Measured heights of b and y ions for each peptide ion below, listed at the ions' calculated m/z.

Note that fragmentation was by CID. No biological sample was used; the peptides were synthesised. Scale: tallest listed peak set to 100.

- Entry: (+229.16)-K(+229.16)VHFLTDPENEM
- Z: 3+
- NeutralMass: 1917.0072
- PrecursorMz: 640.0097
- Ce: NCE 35
idx	Peak m/z	intensity %	Annotation
1	393.144	2	y3
2	412.281	3	b3²⁺
3	485.816	3	b4²⁺
4	542.358	7	b5²⁺
5	592.881	8	b6²⁺
6	619.239	38	y5
7	650.395	100	b7²⁺
8	698.921	3	b8²⁺
9	734.266	2	y6
10	763.443	60	b9²⁺
11	820.464	57	b10²⁺
12	884.985	35	b11²⁺

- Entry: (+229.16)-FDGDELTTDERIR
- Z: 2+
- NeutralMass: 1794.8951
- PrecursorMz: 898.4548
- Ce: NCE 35
idx	Peak m/z	intensity %	Annotation
1	288.203	4	y2
2	377.239	7	b1
3	395.214	1	y6²⁺
4	444.304	13	y3
5	445.738	5	y7²⁺
6	492.266	100	b2
7	549.287	4	b3
8	566.801	10	y9²⁺
9	573.347	84	y4
10	652.826	52	y11²⁺
11	664.314	98	b4
12	688.374	3	y5
13	710.339	4	y12²⁺
14	754.857	4	b11²⁺
15	789.421	5	y6
16	793.357	22	b5
17	811.399	36	b12²⁺
18	890.469	46	y7
19	906.441	6	b6
20	1003.553	9	y8
21	1007.488	5	b7
22	1108.536	3	b8
23	1132.596	42	y9
24	1223.563	88	b9
25	1247.623	1	y10
26	1304.644	34	y11
27	1352.605	10	b10
28	1419.671	2	y12
29	1508.707	2	b11
30	1621.791	5	b12

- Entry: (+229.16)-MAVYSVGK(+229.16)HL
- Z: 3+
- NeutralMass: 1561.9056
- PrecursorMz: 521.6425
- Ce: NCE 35
idx	Peak m/z	intensity %	Annotation
1	269.161	13	y2
2	313.713	3	y3²⁺
3	342.224	19	y4²⁺
4	361.211	2	b1
5	391.758	19	y5²⁺
6	432.248	6	b2
7	435.274	8	y6²⁺
8	531.316	14	b3
9	601.858	4	y9²⁺
10	626.419	4	y3
11	647.883	100	b8²⁺
12	683.440	19	y4
13	694.380	15	b4
14	716.413	25	b9²⁺
15	781.412	17	b5
16	782.509	10	y5
17	869.541	2	y6
18	880.480	4	b6
19	937.501	2	b7

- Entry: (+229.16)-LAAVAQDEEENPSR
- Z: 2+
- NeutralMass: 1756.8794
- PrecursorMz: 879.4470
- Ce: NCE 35
idx	Peak m/z	intensity %	Annotation
1	343.254	36	b1
2	359.204	13	y3
3	414.291	52	b2
4	473.247	40	y4
5	485.328	75	b3
6	584.397	69	b4
7	602.289	31	y5
8	655.434	38	b5
9	672.805	5	y12²⁺
10	731.332	30	y6
11	783.493	28	b6
12	860.374	94	y7
13	898.520	76	b7
14	975.401	24	y8
15	1027.562	26	b8
16	1103.460	23	y9
17	1156.605	29	b9
18	1174.497	100	y10
19	1273.566	47	y11
20	1285.647	41	b10
21	1344.603	42	y12
22	1399.690	34	b11
23	1415.640	68	y13
24	1583.775	6	b13

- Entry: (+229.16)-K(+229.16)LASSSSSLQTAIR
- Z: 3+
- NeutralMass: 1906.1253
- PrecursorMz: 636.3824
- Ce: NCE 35
idx	Peak m/z	intensity %	Annotation
1	288.203	1	y2
2	294.218	17	b1²⁺
3	351.219	25	y6²⁺
4	359.240	3	y3
5	386.278	32	b3²⁺
6	429.794	22	b4²⁺
7	460.288	9	y4
8	473.310	18	b5²⁺
9	516.826	26	b6²⁺
10	525.283	4	y10²⁺
11	560.342	16	b7²⁺
12	568.799	1	y11²⁺
13	587.428	7	b1
14	588.346	13	y5
15	604.318	41	y12²⁺
16	660.859	28	y13²⁺
17	700.512	4	b2
18	701.430	11	y6
19	724.430	46	b10²⁺
20	771.549	4	b3
21	774.953	22	b11²⁺
22	788.462	18	y7
23	810.472	18	b12²⁺
24	858.581	5	b4
25	867.014	22	b13²⁺
26	875.495	100	y8
27	945.613	1	b5
28	962.527	16	y9
29	1032.645	3	b6
30	1049.559	13	y10
31	1119.677	3	b7
32	1136.591	20	y11
33	1206.709	3	b8
34	1207.628	9	y12
35	1319.793	1	b9
36	1320.712	8	y13

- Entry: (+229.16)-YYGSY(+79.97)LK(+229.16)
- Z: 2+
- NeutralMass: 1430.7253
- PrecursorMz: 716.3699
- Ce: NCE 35
idx	Peak m/z	intensity %	Annotation
1	376.276	38	y1
2	393.234	68	b1
3	489.360	20	y2
4	520.257	6	y6²⁺
5	556.297	74	b2
6	613.318	23	b3
7	700.350	21	b4
8	732.389	7	y3
9	819.422	24	y4
10	876.443	100	y5
11	943.380	9	b5
12	1039.506	86	y6
13	1056.464	31	b6

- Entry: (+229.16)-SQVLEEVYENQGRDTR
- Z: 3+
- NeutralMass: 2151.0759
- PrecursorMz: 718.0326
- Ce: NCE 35
idx	Peak m/z	intensity %	Annotation
1	276.167	13	y2
2	423.712	1	y7²⁺
3	544.329	2	b3
4	619.300	2	y10²⁺
5	657.413	2	b4
6	683.821	2	y11²⁺
7	786.456	2	b5
8	881.452	2	b13²⁺
9	915.498	4	b6
10	938.966	100	b14²⁺
11	989.489	2	b15²⁺
12	1014.567	2	b7
13	1306.673	1	b9

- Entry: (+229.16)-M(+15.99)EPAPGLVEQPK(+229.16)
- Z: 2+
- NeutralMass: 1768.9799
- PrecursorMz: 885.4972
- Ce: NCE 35
idx	Peak m/z	intensity %	Annotation
1	473.328	100	y2
2	506.248	33	b2
3	584.350	33	y9²⁺
4	601.387	33	y3
5	674.338	33	b4
6	730.430	33	y4
7	829.498	17	y5
8	1096.656	83	y8
9	1169.607	33	b9
10	1264.746	100	y10
11	1297.666	50	b10

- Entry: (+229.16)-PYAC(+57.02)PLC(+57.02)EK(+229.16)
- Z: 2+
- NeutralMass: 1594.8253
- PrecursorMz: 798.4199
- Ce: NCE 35
idx	Peak m/z	intensity %	Annotation
1	376.276	20	y1
2	490.286	33	b2
3	505.318	9	y2
4	518.262	1	y6²⁺
5	561.323	39	b3
6	665.349	19	y3
7	721.354	63	b4
8	778.433	7	y4
9	818.407	2	b5
10	875.486	100	y5
11	931.491	10	b6
12	1035.516	48	y6
13	1091.521	8	b7
14	1106.554	29	y7
15	1220.564	20	b8
16	1269.617	10	y8